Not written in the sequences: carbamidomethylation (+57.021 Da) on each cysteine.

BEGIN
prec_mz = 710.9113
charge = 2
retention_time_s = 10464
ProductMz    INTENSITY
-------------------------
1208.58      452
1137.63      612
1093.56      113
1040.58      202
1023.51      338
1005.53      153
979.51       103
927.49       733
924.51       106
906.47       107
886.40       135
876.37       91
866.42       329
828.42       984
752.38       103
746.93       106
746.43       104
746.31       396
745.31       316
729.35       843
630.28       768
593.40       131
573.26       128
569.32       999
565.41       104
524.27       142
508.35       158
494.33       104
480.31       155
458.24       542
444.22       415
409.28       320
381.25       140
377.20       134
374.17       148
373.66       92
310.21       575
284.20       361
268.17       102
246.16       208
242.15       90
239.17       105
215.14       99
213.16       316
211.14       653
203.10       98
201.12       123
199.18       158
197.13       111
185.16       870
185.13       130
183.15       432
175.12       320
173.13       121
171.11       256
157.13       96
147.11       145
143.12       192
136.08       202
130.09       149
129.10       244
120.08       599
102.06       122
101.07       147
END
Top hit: LGLPLVVVGDGPER [high]
Calculated monoisotopic mass: 1419.8086 Da | Share of listed intensity explained: 62% | Neutral mass: 1419.808 Da | Order not shown by the fragments: L1-G2, G11-E13
Annotation: 175.12 [y1], 458.24 [y4], 573.26 [y5], 630.28 [y6], 729.35 [y7], 828.42 [y8], 927.49 [y9], 1040.58 [y10], 1137.63 [y11], 569.32 [y11²⁺], 171.11 [b2], 284.20 [b3], 381.25 [b4], 494.33 [b5], 593.40 [b6], 143.12 [a2], 565.41 [a6], 183.15 [internal-LP-CO], 185.16 [internal-LV-CO], 211.14 [internal-LP], 213.16 [internal-LV], 268.17 [internal-GLP], 310.21 [internal-PLV], 409.28 [internal-PLVV], 508.35 [internal-PLVVV], 102.06 [imm. E]

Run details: Conditions of this sample: organism: Synechococcus; treatment: cyanophage infection. enzyme=trypsin. Fragmentation was carried out by HCD, with Q Exactive as the instrument.